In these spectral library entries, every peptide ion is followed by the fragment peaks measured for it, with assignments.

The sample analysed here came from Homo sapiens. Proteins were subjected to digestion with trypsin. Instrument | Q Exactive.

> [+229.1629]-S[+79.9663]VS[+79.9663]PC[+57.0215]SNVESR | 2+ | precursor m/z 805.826
158.09; 144 y1-NH3
173.15; 589
175.12; 292 y1
175.16; 250
186.15; 165
230.17; 999 cleaved tag
241.08; 114
262.15; 505 y2
299.19; 454
317.20; 126
358.23; 172
370.26; 185
376.27; 209
397.17; 180 b1
398.26; 170 b2-H3PO4
467.28; 294
485.29; 284
487.27; 412
505.32; 172
565.26; 262 b3-H3PO4
616.35; 96
633.37; 206
691.34; 123 y6
707.85; 464
716.85; 898
725.86; 238
761.47; 112
930.41; 94 y8-H2O
943.45; 107
948.42; 573 y8
1017.44; 172 y9-H3PO4
1116.50; 137 y10-H3PO4
1185.53; 148
1203.54; 95
1240.54; 126
1242.55; 252
1259.58; 100
1260.56; 225
1277.58; 101
1278.58; 121
Confidence: 0.98

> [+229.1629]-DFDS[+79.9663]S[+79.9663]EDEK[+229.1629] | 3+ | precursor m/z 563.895
110.07; 63
111.05; 207
120.08; 227 immonium F
139.05; 96
157.06; 76
181.06; 69
199.07; 60
230.17; 588 cleaved tag
240.10; 265
244.16; 73 y2-H2O++
268.09; 85
273.21; 101
324.66; 74
345.20; 756 b1
350.17; 81
355.12; 65
364.16; 76
373.17; 174
376.27; 999 y1
400.69; 57
414.69; 228
423.69; 437
437.69; 82
464.27; 291 a2
487.31; 319 y2-H2O
492.26; 594 b2
505.32; 640 y2
509.29; 123
535.31; 65
602.33; 90 y3-H2O
607.29; 621 b3
620.34; 331 y3
676.31; 108 b4-H3PO4
693.34; 74
713.36; 59
731.38; 110 y4-H2O
745.33; 182
846.38; 66
874.38; 74
989.40; 98
Confidence: 0.99

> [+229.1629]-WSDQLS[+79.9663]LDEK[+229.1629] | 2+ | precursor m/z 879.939
110.07; 63
120.08; 65
136.08; 35
167.08; 94
169.10; 41
169.13; 58
173.15; 89
175.12; 83
175.16; 48
183.15; 36
185.09; 39
186.15; 55
197.13; 38
226.12; 35
230.17; 999 cleaved tag
248.18; 59
273.21; 38
301.21; 52
367.23; 38
371.24; 122
376.27; 239 y1
379.23; 35
388.25; 71 a1
416.25; 108 b1
473.33; 126
503.28; 61 b2
505.32; 180 y2
544.37; 33
618.31; 350 b3
620.35; 49 y3
746.36; 122 b4
802.45; 64 y5-H3PO4
830.95; 127 parent-H3PO4++
839.96; 46
859.45; 36 b5
1026.56; 38
1043.60; 34 y7-H3PO4
1156.58; 65 b8-H3PO4
1504.77; 33
1505.77; 36
Confidence: 0.99

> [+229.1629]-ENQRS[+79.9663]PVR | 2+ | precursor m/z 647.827
112.09; 173 immonium R-NH3
115.09; 122
158.09; 66 y1-NH3
169.13; 90
175.12; 348 y1
197.13; 62
230.17; 180 cleaved tag
331.22; 69 a1
359.21; 96 b1
371.24; 223 y3
379.21; 113 b4++
440.26; 93 y4-H3PO4
473.26; 76 b2
506.79; 158
520.79; 210
568.82; 200
577.83; 999
581.81; 62
590.32; 479
598.84; 652 parent-H3PO4++
599.33; 308
601.31; 112 b3
607.84; 351
715.39; 149
740.38; 76 b4-NH3
757.41; 72 b4
796.44; 66
809.41; 73
826.43; 74 b5-H3PO4
827.42; 120
997.52; 91
998.52; 97
999.53; 148
1000.52; 204
1012.57; 88
1023.53; 85
1025.52; 75
1040.56; 109
1042.54; 78
1057.59; 182
Confidence: 0.99

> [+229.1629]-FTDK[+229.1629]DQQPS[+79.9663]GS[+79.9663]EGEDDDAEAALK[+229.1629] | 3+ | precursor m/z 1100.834
155.13; 50
173.15; 107
175.16; 70
186.15; 102
230.17; 999 cleaved tag
349.24; 86 a1
376.27; 567 y1
377.24; 107 b1
473.29; 52 internal-DK[+229.1629]
479.82; 62
489.36; 286 y2
497.31; 58
533.30; 637 b5++
560.39; 257 y3
583.33; 109
593.31; 413 b3
597.33; 235 b6++
605.84; 138
631.43; 312 y4
647.36; 248
661.36; 421 b7++
729.41; 50 internal-K[+229.1629]DQQ
744.40; 76 b9-H3PO4++
760.48; 122 y5
807.42; 55
831.51; 248 y6
909.46; 54
910.48; 76
911.48; 98
946.54; 118 y7
1035.84; 108
1041.85; 68
1061.56; 121 y8
1065.59; 205 b5
1138.01; 83
1167.59; 58
1176.59; 78 y9
1193.65; 110 b6
1293.72; 104 a7
1321.71; 164 b7
Confidence: 0.99